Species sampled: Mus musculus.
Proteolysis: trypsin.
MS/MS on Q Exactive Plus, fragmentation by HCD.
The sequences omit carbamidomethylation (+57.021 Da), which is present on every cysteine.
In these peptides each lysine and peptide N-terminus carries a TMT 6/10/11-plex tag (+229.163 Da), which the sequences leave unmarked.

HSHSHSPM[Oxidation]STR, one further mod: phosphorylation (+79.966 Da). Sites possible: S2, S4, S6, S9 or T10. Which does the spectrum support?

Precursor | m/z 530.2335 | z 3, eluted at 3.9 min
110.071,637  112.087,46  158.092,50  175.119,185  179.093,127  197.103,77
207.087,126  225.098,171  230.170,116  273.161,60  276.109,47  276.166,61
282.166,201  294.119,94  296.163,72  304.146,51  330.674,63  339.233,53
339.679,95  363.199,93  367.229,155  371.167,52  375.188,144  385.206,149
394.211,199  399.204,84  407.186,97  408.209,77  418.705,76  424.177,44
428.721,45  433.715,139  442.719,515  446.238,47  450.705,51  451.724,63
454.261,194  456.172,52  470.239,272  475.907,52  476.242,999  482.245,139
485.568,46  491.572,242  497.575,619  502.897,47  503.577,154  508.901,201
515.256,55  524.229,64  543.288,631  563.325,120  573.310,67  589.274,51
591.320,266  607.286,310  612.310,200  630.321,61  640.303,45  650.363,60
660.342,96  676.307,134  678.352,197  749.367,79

There is a fit between b4++ at 339.679, b5++ at 408.209 and b4+ at 678.352 and S6, and none between b4++ at 339.679, b5++ at 408.209 and b4+ at 678.352 and S4. What is seen for y5++ at 304.146, y3+ at 363.199 and y5+ at 607.286 fits S6 and does not fit S9. On the basis of b2+ at 454.261, b3+ at 591.320 and b4+ at 678.352, the site that fits is S6, not S2. With the modification at S6, the peptide reads HSHSHS[Phospho]PM[Oxidation]STR.

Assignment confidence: 99%
Peak labels: y1+ = 175.12, y2+ = 276.17, y3+ = 363.20, y5+ = 607.29, y5++ = 304.15, y7++ = 456.17, b1+ = 367.23, b2+ = 454.26, b3+ = 591.32, b3++ = 296.16, b4+ = 678.35, b4++ = 339.68, b5++ = 408.21, y1-NH3+ = 158.09, y4-CH4SO+ = 446.24, y5-CH4SO+ = 543.29, y5-H2O+ = 589.27, y6-H3PO4+ = 676.31, y7-H3PO4++ = 407.19, y7-CH4SO++ = 424.18, y8-H3PO4++ = 450.71, b3-H2O+ = 573.31, b4-H2O+ = 660.34, b4-H2O++ = 330.67, b5-H2O++ = 399.20, b6-H3PO4++ = 442.72, a1+ = 339.23, a3+ = 563.33, parent-H3PO4+++ = 497.58, parent-CH4SO+++ = 508.90, parent-H2O+++ = 524.23, SH-CO internal = 197.10, SH-H2O internal = 207.09, SH internal = 225.10, H immonium = 110.07, R-NH3 immonium = 112.09, cleaved tag = 230.17